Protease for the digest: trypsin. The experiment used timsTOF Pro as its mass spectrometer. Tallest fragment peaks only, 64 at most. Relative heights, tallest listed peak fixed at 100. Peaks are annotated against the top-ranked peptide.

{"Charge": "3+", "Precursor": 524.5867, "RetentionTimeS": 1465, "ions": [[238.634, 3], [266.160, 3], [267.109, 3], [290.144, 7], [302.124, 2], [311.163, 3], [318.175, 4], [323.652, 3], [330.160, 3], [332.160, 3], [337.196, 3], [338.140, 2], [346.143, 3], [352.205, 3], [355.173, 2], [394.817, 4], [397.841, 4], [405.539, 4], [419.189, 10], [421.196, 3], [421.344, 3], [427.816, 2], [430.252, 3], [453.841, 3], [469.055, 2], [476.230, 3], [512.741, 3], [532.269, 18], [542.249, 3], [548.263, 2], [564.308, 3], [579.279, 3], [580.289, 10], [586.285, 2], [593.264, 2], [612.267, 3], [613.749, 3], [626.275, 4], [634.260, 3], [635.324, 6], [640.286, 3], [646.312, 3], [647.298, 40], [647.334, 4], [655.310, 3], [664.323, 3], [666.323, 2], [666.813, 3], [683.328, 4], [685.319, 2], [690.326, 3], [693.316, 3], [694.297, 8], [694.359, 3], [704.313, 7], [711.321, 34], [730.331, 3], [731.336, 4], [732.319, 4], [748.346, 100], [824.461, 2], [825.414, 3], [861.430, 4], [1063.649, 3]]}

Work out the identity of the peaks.
internal KH at 266.160 | internal HE at 267.109 | y2+ at 290.144 | a3+ at 352.205 | y3+ at 419.189 | y4+ at 532.269 | b5+ at 580.289 | y5+ at 647.298 | a6+ at 683.328 | b12-H2O++ at 690.326 | b6-H2O+ at 693.316 | b6-NH3+ at 694.297 | b6+ at 711.321 | y6-H2O+ at 730.331 | y6+ at 748.346 | y7+ at 861.430

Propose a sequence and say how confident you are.
NKHEAMITDLEDR
How sure: confident

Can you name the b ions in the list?
b5 and b6.

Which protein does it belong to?
Myosin-9 (LOC113067894, A0A6P6MIF4, Carassius auratus), residues 1051 to 1063 (not unique: other genes encoding it, 119).

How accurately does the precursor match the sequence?
m/z calculated: 524.5876. Resulting error: -1.7 ppm.